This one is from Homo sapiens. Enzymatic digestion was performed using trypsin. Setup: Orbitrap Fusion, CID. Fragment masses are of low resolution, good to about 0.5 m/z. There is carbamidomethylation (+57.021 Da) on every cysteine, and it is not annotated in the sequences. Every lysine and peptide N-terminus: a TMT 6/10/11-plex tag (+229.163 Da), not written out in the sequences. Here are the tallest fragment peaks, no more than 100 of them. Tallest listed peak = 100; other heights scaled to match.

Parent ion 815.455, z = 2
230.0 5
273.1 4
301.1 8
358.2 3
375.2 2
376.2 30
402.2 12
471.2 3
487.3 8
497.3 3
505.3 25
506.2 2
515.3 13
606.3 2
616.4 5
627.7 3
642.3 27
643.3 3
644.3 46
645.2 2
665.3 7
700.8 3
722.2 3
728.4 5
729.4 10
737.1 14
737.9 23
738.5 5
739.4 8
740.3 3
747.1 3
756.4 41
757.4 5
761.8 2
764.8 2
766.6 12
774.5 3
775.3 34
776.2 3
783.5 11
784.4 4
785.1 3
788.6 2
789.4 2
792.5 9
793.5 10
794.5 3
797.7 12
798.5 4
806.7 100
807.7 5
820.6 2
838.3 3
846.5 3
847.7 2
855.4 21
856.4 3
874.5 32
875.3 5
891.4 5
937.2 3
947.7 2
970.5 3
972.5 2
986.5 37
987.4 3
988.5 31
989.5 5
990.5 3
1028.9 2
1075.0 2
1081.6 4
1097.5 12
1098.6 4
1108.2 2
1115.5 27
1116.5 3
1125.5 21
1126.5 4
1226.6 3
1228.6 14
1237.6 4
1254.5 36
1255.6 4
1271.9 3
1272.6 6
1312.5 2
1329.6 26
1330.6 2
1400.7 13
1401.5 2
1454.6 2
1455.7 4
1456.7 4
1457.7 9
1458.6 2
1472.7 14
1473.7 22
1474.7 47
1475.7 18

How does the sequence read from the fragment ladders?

The precursor ion at m/z 815.455 carries charge 2+, so its neutral mass is 1628.895 Da.

y series, read from the C-terminus, starting from water plus a proton (19.018):
y1 376.2: +357.2 = K(+229.16)
y2 505.3: +129.1 = E
y3 642.3: +137.0 = H
y4 756.4: +114.1 = N
y5 855.4: +99.0 = V
y6 986.5: +131.1 = M
y7 1115.5: +129.0 = E
y8 1228.6: +113.1 = L/I
y9 1329.6: +101.0 = T
From the last y ion to the whole peptide (MH+): 300.3 = A with the terminal +229.16

The b-ion series, read from the N-terminus, with a start of 1.007 (one proton):
b1 301.1: +300.1 = A with the terminal +229.16
b2 402.2: +101.1 = T
b3 515.3: +113.1 = L/I
b4 644.3: +129.0 = E
b5 775.3: +131.0 = M
b6 874.5: +99.2 = V
b7 988.5: +114.0 = N
b8 1125.5: +137.0 = H
b9 1254.5: +129.0 = E
The whole peptide (MH+ - H2O) lies 357.4 above the last b ion, matching K(+229.16)

Record: peptide ATLEMVNHEK, matched; mass 1628.896 Da, calculated. The masses do not tell L from I, so that choice is not read from the ladders.

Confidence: firm
Annotation: 376.2 y1, 505.3 y2, 642.3 y3, 756.4 y4, 855.4 y5, 986.5 y6, 1115.5 y7, 1228.6 y8, 1329.6 y9, 665.3 y9++, 301.1 b1, 402.2 b2, 515.3 b3, 644.3 b4, 775.3 b5, 874.5 b6, 988.5 b7, 1125.5 b8, 1254.5 b9, 358.2 y1-H2O, 739.4 y4-NH3, 1097.5 y7-H2O, 497.3 b3-H2O, 970.5 b7-H2O, 1237.6 b9-NH3, 273.1 a1, 616.4 a4, 1226.6 a9, 487.3 a3 or y2-H2O, 806.7 parent-H2O++, 506.2 y2 M+1, 643.3 y3 M+1, 645.2 b4 M+1, 740.3 y4-NH3 M+1, 776.2 b5 M+1, 875.3 b6 M+1, 987.4 y6 M+1, 989.5 b7 M+1, 1116.5 y7 M+1, 1126.5 b8 M+1, 1255.6 b9 M+1, 1330.6 y9 M+1